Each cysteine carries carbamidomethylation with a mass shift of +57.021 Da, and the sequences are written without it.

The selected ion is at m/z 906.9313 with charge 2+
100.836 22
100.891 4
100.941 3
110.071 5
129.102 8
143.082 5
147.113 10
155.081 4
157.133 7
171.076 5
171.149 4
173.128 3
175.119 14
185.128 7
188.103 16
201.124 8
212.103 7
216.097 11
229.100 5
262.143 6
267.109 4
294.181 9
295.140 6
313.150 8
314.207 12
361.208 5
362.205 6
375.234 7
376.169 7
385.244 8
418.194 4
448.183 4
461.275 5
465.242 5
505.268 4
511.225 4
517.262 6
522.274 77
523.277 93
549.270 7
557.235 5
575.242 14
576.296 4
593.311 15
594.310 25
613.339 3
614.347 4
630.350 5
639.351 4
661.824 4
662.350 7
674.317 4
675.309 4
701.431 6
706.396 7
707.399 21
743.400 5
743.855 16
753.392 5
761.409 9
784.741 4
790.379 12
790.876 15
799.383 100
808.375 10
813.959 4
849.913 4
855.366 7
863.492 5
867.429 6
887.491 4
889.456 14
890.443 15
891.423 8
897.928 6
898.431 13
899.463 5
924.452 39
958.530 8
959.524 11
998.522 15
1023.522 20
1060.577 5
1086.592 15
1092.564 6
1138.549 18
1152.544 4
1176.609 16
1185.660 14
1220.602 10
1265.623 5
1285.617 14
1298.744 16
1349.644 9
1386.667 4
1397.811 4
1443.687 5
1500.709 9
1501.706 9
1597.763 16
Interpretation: NTPGGTFDVGNNTYSLR [99%]
Intensity explained: 35%
Cleavages seen: 14 of 16
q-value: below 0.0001
Order not shown by the fragments: T13-Y14, S15-L16
Explained peaks:
799.383  y15^2
924.452  y8
1023.522  y9
1138.549  y10
1597.763  y15
188.103  a2
790.876  y15-17^2
175.119  y1
1285.617  y11
575.242  int PGGTFD
898.431  parent-18^2 iso1
790.379  y15-18^2
216.097  b2
1501.706  y14 iso1
1500.709  y14
313.150  b3
212.103  int PGG
375.234  y3
295.140  b3-18
897.928  parent-18^2
867.429  y7
1443.687  y13
753.392  y6
1386.667  y12
675.309  b7
849.913  y16^2
639.351  y5
Further peaks fit a co-eluting peptide: VVEHECTPSILGMVDK (2+), giving y1 147.113, y3 361.208, y5 549.270, y6 662.350, b7 855.366, y9 959.524, y10 1060.577, y11 1220.602, b11 1265.623, y12 1349.644

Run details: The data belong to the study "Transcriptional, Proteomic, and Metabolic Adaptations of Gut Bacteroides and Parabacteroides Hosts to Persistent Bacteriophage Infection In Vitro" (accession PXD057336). Proteins were subjected to digestion with trypsin. How were the spectra acquired? On Orbitrap Exploris 480, using HCD.